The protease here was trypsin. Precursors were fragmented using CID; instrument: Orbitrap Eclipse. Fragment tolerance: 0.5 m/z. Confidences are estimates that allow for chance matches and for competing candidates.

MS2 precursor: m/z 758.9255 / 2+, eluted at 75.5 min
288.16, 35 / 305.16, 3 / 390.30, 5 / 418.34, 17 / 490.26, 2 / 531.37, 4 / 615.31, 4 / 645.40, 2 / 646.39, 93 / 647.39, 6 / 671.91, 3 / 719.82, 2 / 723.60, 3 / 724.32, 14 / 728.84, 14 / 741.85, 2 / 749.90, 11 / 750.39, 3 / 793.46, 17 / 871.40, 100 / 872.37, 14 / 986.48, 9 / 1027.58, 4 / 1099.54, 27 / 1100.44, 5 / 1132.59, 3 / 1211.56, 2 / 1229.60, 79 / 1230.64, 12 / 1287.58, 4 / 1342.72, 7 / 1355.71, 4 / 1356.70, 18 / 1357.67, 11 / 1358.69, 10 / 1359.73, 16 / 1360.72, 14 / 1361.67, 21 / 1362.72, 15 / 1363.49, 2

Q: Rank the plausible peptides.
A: [TMTpro]-ILDFPHSDLR
Estimated confidence: high

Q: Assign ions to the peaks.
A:
m/z 288.16: y2
m/z 305.16: y5-18(2+)
m/z 390.30: a1
m/z 418.34: b1
m/z 490.26: y4
m/z 531.37: b2
m/z 615.31: b8(2+)
m/z 646.39: b3
m/z 647.39: b3+i
m/z 671.91: b9(2+)
m/z 724.32: y6
m/z 749.90: precursor-18(2+)
m/z 793.46: b4
m/z 871.40: y7
m/z 872.37: y7+i
m/z 986.48: y8
m/z 1027.58: b6
m/z 1099.54: y9
m/z 1100.44: y9+i
m/z 1211.56: b8-18
m/z 1229.60: b8
m/z 1230.64: b8+i
m/z 1342.72: b9

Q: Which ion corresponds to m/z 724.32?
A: It is y6 at m/z 724.32: the last 6 residues (PHSDLR), charge 1+.

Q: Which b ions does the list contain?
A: b1, b2, b3, b4, b6, b8 and b9.

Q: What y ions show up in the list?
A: y2, y4, y6, y7, y8 and y9.

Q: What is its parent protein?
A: NAD-dependent glyceraldehyde-3-phosphate dehydrogenase (KY5_1871c, A0A291Q5A1), residues 188 to 197.